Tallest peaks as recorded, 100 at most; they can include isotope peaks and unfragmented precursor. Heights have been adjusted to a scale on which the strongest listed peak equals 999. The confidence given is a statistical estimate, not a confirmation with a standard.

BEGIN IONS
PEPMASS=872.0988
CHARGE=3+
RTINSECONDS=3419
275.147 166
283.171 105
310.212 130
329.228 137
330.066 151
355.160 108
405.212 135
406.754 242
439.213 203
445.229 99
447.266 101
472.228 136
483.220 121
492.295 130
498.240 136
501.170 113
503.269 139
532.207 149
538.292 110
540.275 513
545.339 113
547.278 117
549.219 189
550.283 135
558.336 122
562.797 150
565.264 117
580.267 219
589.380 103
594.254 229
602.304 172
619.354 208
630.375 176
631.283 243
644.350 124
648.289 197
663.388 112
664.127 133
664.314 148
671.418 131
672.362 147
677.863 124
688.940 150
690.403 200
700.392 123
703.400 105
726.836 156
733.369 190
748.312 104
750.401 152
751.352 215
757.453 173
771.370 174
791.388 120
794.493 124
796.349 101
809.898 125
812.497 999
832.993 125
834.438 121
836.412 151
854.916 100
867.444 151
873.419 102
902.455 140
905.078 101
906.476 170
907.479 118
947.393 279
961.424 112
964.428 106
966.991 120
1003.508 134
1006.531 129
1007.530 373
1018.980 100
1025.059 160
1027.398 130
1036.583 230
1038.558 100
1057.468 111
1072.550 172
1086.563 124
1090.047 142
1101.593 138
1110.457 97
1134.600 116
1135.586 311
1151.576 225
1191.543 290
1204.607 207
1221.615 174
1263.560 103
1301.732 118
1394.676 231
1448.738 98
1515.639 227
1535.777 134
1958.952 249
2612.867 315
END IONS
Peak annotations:
- 532.207: b(5)-NH3
- 602.304: y(12)-H2O(2+)
- 619.354: y(5)
- 631.283: b(6)-NH3
- 648.289: b(6)
- 672.362: y(6)-H2O
- 1006.531: y(10)
- 1134.600: y(11)
- 1135.586: y(22)(2+)
- 1204.607: y(12)-NH3
- 1221.615: y(12)
- 1263.560: b(12)-NH3
- 1448.738: y(14)
- 1535.777: y(15)
Top candidate: TNEGFVFNAVSNISQTGGTAIDMLK
Assignment confidence: fairly high
Formula: C113H180N30O39S
Share of listed intensity explained: 14%
Backbone bonds with an ion: 8 of 24
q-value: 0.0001
Protein match: Outer membrane receptor proteins, mostly Fe transport (SAMN05444388_102258, A0A1M5IUG1)
Species: Flavobacterium johnsoniae
Neutral mass: 2613.275 Da
Residues whose order the peaks leave open: T1-E3, G4-V6, F7-V10, N12-I13, T16-A20, I21-K25

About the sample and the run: The sample derives from Flavobacterium johnsoniae. Digestion protease: trypsin. The mass spectrometer was timsTOF Pro.